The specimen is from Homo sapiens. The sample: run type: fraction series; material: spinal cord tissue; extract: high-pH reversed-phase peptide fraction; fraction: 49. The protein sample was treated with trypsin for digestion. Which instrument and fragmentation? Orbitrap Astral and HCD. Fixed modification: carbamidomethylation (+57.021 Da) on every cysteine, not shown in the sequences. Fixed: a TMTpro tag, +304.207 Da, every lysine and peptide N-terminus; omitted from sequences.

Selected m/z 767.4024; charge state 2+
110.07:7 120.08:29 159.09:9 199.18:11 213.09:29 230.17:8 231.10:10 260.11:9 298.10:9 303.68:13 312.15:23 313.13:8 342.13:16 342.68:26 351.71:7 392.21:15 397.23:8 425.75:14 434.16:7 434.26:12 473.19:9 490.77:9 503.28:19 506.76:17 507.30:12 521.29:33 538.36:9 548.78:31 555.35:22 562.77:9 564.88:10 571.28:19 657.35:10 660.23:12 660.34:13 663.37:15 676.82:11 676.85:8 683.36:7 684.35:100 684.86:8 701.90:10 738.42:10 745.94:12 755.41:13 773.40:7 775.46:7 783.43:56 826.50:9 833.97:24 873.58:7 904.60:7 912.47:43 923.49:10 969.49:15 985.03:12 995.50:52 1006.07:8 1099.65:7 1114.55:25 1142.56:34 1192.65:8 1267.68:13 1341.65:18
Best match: ESYVETELIF, 95%
Mods: only the fixed ones | Calculated monoisotopic mass: 1532.7935 Da | Precursor error: -2.1 ppm | Intensity explained: 36% | Bond coverage: 6 of 9 | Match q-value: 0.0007 | Observed mass: 1532.790 Da | Termini: one end was not made by the enzyme | Residues the ladder does not order: T6-E7, L8-F10
Peak identities: 684.35 b3 | 783.43 b4 | 995.50 b6-H2O | 912.47 b5 | 1142.56 b7 | 521.29 b2 | 120.08 F immonium | 503.28 b2-H2O | 434.26 b1